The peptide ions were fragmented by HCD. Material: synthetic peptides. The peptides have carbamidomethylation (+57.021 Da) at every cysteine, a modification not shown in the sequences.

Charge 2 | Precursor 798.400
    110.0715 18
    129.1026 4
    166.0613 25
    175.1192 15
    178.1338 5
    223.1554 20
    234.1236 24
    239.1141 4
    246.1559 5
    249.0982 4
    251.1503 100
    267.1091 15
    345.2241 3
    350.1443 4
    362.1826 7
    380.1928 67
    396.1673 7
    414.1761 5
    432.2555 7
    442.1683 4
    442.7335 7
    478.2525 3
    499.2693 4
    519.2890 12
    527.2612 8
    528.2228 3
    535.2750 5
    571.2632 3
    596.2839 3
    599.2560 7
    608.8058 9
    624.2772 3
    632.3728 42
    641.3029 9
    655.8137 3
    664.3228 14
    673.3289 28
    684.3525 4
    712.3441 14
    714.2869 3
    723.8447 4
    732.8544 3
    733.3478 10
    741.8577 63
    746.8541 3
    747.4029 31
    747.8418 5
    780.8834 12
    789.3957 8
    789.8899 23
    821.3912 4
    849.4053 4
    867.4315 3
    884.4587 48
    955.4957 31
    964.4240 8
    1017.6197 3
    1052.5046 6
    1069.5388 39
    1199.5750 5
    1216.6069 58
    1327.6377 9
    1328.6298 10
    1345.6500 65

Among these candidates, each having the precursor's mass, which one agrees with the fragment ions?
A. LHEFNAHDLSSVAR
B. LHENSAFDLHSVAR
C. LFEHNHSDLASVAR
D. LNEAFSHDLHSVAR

Chosen: A (LHEFNAHDLSSVAR). Ion matches (b and y): 25 for A, 11 for B, 11 for C and 5 for D.

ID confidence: 99%
Fragment ions:
251.1503 b2
380.1928 b3
1345.6500 y12
741.8577 y13++
1216.6069 y11
884.4587 y8
632.3728 y6
1069.5388 y10
955.4957 y9
747.4029 y7
673.3289 y12++
789.8899 prec-NH3++
223.1554 a2
110.0715 Imm-H
267.1091 internal-HE
175.1192 y1
664.3228 y12-H2O++
712.3441 b6
519.2890 y5
1328.6298 y12-NH3
733.3478 y13-NH3++
1327.6377 y12-H2O
608.8058 y11++
641.3029 b5
964.4240 b8
789.3957 prec-H2O++
527.2612 b4
362.1826 b3-H2O
442.7335 y8++
432.2555 y4
396.1673 internal-HEF-H2O
1052.5046 y10-NH3
535.2750 y10++
1199.5750 y11-NH3
414.1761 internal-HEF
246.1559 y2
849.4053 b7
249.0982 internal-HE-H2O
239.1141 internal-HE-CO
499.2693 a4
732.8544 y13-H2O++
478.2525 y9++
867.4315 y8-NH3
345.2241 y3
528.2228 internal-HEFN
624.2772 b5-NH3